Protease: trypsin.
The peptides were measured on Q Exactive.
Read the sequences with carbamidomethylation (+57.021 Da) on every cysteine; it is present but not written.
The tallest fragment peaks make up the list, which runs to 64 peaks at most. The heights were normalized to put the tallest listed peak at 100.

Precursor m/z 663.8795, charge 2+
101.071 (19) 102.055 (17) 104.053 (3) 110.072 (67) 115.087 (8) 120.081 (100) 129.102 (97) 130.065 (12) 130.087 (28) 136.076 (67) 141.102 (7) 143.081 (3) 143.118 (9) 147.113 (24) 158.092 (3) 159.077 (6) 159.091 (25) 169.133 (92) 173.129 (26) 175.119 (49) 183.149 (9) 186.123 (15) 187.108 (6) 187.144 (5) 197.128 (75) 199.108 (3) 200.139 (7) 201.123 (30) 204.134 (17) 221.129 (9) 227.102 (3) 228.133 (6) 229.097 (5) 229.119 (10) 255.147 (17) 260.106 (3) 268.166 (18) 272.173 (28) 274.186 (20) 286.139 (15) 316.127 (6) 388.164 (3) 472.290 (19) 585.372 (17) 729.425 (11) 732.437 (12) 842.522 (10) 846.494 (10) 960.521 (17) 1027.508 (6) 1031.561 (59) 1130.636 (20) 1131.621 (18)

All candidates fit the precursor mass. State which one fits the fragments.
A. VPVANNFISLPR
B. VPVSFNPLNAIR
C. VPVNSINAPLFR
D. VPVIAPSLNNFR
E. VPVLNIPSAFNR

VPVANNFISLPR, labeled A.

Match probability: 99%
What each peak is: 120.081 -> imm F, 169.133 -> a2, 197.128 -> b2, 1031.561 -> y9, 175.119 -> y1, 201.123 -> int. IS, 272.173 -> y2, 173.129 -> int. IS-CO, 1130.636 -> y10, 472.290 -> y4, 268.166 -> int. PVA, 960.521 -> y8, 585.372 -> y5, 255.147 -> y2-NH3, 732.437 -> y6, 846.494 -> y7, 158.092 -> y1-NH3